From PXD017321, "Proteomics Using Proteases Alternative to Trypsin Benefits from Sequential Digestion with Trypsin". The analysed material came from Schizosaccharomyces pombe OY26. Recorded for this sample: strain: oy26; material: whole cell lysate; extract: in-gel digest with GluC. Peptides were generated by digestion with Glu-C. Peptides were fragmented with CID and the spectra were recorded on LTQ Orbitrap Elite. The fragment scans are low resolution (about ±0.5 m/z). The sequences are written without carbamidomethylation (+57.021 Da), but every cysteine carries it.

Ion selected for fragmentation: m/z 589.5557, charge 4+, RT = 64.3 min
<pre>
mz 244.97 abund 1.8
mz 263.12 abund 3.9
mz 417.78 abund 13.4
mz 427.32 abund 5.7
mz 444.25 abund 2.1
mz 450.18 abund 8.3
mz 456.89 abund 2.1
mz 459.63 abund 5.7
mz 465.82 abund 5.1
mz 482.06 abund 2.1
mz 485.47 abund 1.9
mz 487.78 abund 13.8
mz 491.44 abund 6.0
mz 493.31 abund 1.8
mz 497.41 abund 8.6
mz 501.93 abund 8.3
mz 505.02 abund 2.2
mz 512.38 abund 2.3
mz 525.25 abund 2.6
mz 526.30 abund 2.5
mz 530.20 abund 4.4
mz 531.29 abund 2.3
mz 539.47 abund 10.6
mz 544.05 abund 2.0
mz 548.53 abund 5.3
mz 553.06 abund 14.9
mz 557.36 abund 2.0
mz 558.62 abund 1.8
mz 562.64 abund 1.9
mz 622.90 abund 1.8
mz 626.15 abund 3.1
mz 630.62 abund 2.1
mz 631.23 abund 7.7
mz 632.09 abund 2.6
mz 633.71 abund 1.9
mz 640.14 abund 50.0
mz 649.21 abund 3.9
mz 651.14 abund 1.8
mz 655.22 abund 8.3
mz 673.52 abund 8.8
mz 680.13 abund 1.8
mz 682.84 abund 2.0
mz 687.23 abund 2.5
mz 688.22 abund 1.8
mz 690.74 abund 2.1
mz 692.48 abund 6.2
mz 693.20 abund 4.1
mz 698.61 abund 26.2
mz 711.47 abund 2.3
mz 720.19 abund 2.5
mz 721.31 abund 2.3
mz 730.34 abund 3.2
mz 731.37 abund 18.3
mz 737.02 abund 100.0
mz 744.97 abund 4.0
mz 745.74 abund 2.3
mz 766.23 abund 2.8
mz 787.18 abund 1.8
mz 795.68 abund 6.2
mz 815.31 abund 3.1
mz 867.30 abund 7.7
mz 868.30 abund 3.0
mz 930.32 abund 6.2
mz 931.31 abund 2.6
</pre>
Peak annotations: y2 (263.12) | b12+++ (497.41) | b8++ (501.93) | y9++ (539.47) | b10++ (640.14) | b17+++ (698.61) | b18+++ (737.02) | b12++ (744.97) | y6 (766.23) | b13++ (795.68) | y7 (867.30) | y7 isotope (868.30)
Top hit: QRIKSNFKYIPLTKEDMDE [secure]
Chemical formula: C104H167N27O33S | Calculated monoisotopic mass: 2354.1940 Da | Precursor error: -0.1 ppm | Bond coverage: 6 of 18 | Order not shown by the fragments: Q1-K8, Y9-I10, P11-L12, K14-M17